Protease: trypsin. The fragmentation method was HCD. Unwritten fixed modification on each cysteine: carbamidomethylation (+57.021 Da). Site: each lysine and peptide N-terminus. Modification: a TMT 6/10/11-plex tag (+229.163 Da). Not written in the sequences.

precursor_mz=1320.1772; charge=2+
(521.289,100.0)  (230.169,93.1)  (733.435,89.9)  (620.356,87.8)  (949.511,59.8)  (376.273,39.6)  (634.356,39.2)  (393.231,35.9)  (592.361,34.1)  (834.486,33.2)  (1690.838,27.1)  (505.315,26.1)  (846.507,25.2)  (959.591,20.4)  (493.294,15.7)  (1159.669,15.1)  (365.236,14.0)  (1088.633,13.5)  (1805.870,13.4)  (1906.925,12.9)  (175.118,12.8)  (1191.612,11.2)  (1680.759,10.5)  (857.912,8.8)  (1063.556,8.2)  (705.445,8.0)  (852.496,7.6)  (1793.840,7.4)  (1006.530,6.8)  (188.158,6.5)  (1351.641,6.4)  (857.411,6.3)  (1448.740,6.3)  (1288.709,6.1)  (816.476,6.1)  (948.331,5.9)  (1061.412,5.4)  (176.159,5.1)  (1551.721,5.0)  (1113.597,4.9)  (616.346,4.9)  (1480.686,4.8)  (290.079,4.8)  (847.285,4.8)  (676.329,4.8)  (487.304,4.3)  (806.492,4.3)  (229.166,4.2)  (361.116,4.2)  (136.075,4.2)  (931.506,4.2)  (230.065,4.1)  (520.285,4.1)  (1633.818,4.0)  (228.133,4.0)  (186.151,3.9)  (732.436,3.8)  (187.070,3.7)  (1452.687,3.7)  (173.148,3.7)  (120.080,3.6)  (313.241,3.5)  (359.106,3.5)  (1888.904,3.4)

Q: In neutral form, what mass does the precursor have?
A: The neutral mass is 2638.340 Da, from (m/z − 1.00728) × 2.

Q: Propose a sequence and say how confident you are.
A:
  YQVITN(deam)GGQCEAELIVEEK 99%

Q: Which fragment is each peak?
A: 136.075 immonium Y | 228.133 QV internal | 230.169 intact tag | 290.079 CE internal | 361.116 CEA internal | 365.236 a1 | 376.273 y1 | 393.231 b1 | 487.304 y2-H2O | 493.294 a2 | 505.315 y2 | 521.289 b2 | 592.361 a3 | 616.346 y3-H2O | 620.356 b3 | 634.356 y3 | 705.445 a4 | 733.435 b4 | 806.492 a5 | 816.476 b5-H2O | 834.486 b5 | 846.507 y5 | 931.506 b6-H2O | 949.511 b6 | 959.591 y6 | 1006.530 b7 | 1063.556 b8 | 1088.633 y7 | 1159.669 y8 | 1191.612 b9 | 1288.709 y9 | 1351.641 b10 | 1448.740 y10 | 1452.687 a11 | 1480.686 b11 | 1551.721 b12 | 1633.818 y12 | 1680.759 b13 | 1690.838 y13 | 1793.840 b14 | 1805.870 y14 | 1888.904 b15-H2O | 1906.925 b15

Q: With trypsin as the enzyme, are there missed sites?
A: None.

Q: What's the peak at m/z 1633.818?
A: The ion y12 gives the peak at m/z 1633.818; it corresponds to the last 12 residues (GQCEAELIVEEK), charge 1+.

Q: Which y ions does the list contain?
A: y1, y2, y3, y5, y6, y7, y8, y9, y10, y12, y13 and y14.

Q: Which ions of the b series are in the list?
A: b1, b2, b3, b4, b5, b6, b7, b8, b9, b10, b11, b12, b13, b14 and b15.